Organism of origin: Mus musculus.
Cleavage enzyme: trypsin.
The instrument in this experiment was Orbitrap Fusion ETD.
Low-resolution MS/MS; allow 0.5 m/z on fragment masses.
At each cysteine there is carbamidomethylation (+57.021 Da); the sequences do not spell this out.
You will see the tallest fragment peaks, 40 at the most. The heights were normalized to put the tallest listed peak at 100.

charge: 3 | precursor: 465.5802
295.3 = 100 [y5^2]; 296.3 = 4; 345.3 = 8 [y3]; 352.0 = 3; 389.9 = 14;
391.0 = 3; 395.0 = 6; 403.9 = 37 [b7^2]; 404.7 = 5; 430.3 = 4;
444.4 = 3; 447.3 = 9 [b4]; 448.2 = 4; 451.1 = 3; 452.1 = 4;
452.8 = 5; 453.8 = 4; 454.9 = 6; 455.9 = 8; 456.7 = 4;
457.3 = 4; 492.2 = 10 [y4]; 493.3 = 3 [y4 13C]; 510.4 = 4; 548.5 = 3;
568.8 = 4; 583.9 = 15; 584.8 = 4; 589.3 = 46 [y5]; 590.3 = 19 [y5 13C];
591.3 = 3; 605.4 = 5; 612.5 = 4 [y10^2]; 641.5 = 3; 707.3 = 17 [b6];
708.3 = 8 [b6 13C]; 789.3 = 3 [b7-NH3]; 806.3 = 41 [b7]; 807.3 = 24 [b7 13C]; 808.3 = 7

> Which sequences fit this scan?
NGFKMEVPFAVR (99%)